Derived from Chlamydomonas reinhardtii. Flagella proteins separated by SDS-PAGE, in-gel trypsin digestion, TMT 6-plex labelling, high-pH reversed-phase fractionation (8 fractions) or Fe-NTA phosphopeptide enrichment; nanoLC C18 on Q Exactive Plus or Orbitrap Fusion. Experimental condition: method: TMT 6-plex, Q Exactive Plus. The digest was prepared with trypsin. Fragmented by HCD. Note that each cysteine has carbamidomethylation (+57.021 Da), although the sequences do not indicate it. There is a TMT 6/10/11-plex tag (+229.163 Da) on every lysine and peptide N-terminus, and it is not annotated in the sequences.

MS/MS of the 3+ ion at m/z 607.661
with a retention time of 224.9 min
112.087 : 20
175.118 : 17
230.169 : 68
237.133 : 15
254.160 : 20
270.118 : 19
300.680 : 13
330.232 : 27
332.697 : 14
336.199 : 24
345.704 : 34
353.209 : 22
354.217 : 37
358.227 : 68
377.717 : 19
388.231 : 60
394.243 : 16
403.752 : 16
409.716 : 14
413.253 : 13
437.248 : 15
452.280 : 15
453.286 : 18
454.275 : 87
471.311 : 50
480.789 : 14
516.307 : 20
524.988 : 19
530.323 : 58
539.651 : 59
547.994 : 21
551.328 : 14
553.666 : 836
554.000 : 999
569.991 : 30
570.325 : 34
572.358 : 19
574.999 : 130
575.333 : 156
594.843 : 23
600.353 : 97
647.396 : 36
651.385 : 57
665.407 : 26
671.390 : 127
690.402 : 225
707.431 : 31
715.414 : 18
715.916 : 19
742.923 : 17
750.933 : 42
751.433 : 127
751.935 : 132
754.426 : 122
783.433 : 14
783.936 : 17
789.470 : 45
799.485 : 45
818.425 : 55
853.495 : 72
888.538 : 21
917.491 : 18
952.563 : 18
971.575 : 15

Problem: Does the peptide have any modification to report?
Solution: Yes; oxidation on M5 and phosphorylation on S12.

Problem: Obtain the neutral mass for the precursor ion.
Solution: Subtract 1.00728 from the m/z and multiply the result by 3: 1819.961 Da.

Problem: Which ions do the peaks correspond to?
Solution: 112.087 (imm(R-NH3)); 175.118 (y1); 230.169 (intact tag); 330.232 (a1); 354.217 (y6-H3PO4 2+); 358.227 (b1); 403.752 (y7-H3PO4 2+); 453.286 (y8-H3PO4 2+); 454.275 (y4-H3PO4); 471.311 (b2); 572.358 (a3); 574.999 (prec-H3PO4 3+); 575.333 (prec-H3PO4 3+ 13C); 600.353 (b3); 671.390 (b4); 707.431 (y6-H3PO4); 754.426 (b5-CH4SO); 818.425 (b5); 853.495 (b6-CH4SO); 917.491 (b6); 952.563 (b7-CH4SO)

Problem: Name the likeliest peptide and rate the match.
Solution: QLEAM(+15.99)VVPRPIS(+79.97)R
Posterior probability: 99%

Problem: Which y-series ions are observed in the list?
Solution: y1.

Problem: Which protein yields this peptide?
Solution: Uncharacterized protein (CHLRE_04g217914v5, A0A2K3DTF4), residues 1182 to 1194.

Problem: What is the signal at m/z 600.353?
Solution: mz=600.353; ion=b3; description=the first 3 residues (QLE), charge 1+

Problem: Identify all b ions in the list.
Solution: b1, b2, b3, b4, b5 and b6.